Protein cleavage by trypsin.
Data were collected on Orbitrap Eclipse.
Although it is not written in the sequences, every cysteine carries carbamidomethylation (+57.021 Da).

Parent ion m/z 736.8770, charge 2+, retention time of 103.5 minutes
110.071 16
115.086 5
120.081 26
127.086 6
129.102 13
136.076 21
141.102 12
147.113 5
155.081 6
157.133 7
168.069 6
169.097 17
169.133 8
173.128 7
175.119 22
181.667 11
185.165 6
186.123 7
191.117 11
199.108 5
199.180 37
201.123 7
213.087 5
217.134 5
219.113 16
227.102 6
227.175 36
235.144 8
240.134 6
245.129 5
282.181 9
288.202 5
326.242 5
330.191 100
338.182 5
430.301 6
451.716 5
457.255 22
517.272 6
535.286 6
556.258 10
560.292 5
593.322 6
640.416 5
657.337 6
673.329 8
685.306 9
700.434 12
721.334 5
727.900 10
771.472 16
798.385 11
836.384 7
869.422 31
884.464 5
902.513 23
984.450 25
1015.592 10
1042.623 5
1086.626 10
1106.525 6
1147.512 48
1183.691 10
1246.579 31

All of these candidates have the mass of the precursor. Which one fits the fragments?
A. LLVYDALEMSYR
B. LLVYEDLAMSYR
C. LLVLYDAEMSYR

A, sequence LLVYDALEMSYR.

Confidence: 0.99
Peaks accounted for:
y(1): 175.119
y(2): 338.182
y(4): 556.258
y(5): 685.306
y(6): 798.385
y(7): 869.422
y(8): 984.450
y(9): 1147.512
y(10): 1246.579
b(2): 227.175
b(3): 326.242
a(2): 199.180
Y immonium: 136.076